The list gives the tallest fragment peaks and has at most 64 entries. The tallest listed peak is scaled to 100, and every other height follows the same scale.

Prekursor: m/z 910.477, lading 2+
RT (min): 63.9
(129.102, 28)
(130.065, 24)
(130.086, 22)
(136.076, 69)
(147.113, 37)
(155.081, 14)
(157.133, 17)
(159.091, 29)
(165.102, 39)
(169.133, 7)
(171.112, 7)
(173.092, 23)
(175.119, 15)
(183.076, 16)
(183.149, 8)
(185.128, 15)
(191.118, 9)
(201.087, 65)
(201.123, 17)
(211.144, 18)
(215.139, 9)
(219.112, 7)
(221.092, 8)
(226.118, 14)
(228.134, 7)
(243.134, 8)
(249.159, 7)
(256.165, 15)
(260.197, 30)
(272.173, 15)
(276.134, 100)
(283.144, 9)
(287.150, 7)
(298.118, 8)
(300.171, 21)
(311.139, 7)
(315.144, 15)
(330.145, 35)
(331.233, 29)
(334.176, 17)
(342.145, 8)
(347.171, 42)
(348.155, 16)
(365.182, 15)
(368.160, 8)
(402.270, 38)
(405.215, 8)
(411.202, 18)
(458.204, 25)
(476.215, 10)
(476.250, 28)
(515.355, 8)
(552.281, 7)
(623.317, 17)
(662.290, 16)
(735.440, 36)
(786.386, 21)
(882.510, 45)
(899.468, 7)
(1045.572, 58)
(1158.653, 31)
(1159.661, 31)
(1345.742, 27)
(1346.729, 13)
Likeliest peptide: EAFQWLYFGYLAAIK, 0.99
Modified residues: none | Formula: C92H126N18O21 | Monoisotopic mass: 1818.9345 Da | Intensity explained: 74%
Peaks accounted for:
(129.102, 28) (y1-H2O)
(130.065, 24) (?)
(130.086, 22) (y1-NH3)
(136.076, 69) (immonium Y)
(147.113, 37) (y1)
(155.081, 14) (?)
(157.133, 17) (internal-LA-CO)
(159.091, 29) (immonium W)
(165.102, 39) (?)
(169.133, 7) (?)
(171.112, 7) (?)
(173.092, 23) (a2)
(175.119, 15) (?)
(183.076, 16) (b2-H2O)
(183.149, 8) (?)
(185.128, 15) (internal-LA)
(191.118, 9) (internal-AF-CO)
(201.087, 65) (b2)
(201.123, 17) (?)
(211.144, 18) (?)
(215.139, 9) (?)
(219.112, 7) (internal-AF)
(221.092, 8) (internal-GY)
(226.118, 14) (?)
(228.134, 7) (?)
(243.134, 8) (?)
(249.159, 7) (?)
(256.165, 15) (internal-LAA)
(260.197, 30) (y2)
(272.173, 15) (internal-WL-CO)
(276.134, 100) (internal-FQ)
(283.144, 9) (internal-YF-CO)
(287.150, 7) (internal-QW-CO)
(298.118, 8) (?)
(300.171, 21) (internal-WL)
(311.139, 7) (internal-YF)
(315.144, 15) (internal-QW)
(330.145, 35) (b3-H2O)
(331.233, 29) (y3)
(334.176, 17) (internal-GYL)
(342.145, 8) (?)
(347.171, 42) (internal-AFQ)
(348.155, 16) (b3)
(365.182, 15) (?)
(368.160, 8) (internal-YFG)
(402.270, 38) (y4)
(405.215, 8) (internal-GYLA)
(411.202, 18) (?)
(458.204, 25) (b4-H2O)
(476.215, 10) (b4)
(476.250, 28) (?)
(515.355, 8) (y5)
(552.281, 7) (?)
(623.317, 17) (?)
(662.290, 16) (b5)
(735.440, 36) (y7)
(786.386, 21) (?)
(882.510, 45) (y8)
(899.468, 7) (?)
(1045.572, 58) (y9)
(1158.653, 31) (y10)
(1159.661, 31) (y10 isotope)
(1345.742, 27) (?)
(1346.729, 13) (?)

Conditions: The protease used was trypsin. For these measurements the instrument was Q Exactive and fragmentation was done by HCD.